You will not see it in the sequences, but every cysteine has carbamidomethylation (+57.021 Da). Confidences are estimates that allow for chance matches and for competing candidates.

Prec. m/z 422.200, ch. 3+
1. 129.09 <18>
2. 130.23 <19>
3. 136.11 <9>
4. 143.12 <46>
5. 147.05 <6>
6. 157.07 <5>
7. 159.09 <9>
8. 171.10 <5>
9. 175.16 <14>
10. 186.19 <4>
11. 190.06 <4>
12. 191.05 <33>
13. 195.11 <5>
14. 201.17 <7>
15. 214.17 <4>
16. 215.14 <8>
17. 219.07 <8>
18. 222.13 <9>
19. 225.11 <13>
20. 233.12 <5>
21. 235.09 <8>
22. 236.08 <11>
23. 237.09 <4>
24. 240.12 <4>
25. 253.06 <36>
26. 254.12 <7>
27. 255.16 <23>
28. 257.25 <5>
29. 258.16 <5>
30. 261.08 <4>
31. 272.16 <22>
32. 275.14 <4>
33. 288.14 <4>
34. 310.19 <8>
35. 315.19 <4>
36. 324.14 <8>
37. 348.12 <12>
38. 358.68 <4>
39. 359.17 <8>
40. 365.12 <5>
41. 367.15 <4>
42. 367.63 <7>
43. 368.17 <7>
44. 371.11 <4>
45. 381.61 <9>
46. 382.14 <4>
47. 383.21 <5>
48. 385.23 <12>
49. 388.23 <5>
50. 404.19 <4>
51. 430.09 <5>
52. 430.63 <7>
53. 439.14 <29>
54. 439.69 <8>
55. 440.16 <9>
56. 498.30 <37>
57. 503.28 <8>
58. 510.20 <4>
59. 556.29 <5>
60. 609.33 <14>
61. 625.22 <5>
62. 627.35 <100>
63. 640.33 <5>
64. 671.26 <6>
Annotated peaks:
147.05	y1+
275.14	y2+
388.23	y3+
503.28	y4+
640.33	y5+
253.06	b2+
625.22	b4+
381.61	b5++
255.16	b5+++
129.09	y1-H2O+
235.09	b2-H2O+
225.11	a2+
439.14	b3+ or b6++
159.09	imm. W
Call: DHWWHDLQK, probability 99%
Modified residues: none
Molecular formula: C59H77N17O15
Monoisotopic mass: 1263.5785 Da
Backbone bonds with an ion: 6 of 8
Protein: Acetyl-coenzyme A synthetase (acsA, Q112I3)
Protein positions: 240-248
Observed mass: 1263.578 Da

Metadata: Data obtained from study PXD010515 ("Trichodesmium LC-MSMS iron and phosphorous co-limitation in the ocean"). The sample was taken from Trichodesmium erythraeum IMS101. The protein sample was treated with trypsin for digestion. The instrument in this experiment was Orbitrap Fusion. MS2 resolution: low (0.5 m/z tolerance).